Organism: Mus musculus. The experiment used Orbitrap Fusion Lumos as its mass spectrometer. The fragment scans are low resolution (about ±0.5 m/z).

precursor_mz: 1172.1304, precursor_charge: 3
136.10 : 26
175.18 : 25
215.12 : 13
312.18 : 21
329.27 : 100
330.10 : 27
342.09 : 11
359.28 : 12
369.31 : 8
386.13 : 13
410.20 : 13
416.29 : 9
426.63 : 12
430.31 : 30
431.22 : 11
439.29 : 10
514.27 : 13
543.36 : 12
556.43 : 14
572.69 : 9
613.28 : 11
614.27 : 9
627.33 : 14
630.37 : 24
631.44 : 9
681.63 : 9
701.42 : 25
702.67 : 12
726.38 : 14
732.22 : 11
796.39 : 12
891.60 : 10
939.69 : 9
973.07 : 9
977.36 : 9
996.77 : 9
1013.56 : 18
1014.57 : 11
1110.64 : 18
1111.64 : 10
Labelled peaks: none
Candidate: no peptide assigned
Measured neutral mass: 3513.369 Da